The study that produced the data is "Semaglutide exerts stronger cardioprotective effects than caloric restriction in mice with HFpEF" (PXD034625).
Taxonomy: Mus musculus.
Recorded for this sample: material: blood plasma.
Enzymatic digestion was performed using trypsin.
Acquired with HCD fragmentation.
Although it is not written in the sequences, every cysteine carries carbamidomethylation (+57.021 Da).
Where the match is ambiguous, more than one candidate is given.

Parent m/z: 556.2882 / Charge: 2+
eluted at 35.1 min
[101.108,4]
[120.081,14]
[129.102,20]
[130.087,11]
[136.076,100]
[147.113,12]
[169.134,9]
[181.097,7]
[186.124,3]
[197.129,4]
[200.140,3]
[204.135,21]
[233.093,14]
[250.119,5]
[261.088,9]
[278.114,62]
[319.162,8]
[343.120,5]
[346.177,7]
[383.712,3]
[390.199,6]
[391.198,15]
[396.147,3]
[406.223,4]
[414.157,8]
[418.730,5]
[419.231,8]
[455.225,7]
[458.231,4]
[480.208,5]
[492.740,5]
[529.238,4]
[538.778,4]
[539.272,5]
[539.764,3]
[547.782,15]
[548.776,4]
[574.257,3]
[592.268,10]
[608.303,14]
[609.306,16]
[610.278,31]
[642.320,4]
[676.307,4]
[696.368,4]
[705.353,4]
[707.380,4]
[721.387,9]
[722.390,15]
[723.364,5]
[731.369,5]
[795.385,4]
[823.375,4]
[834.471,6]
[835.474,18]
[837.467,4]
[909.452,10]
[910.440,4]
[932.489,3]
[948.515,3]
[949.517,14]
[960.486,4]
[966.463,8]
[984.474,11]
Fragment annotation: no ion series assigned
Suggested sequence: no confident match
Neutral mass: 1110.562 Da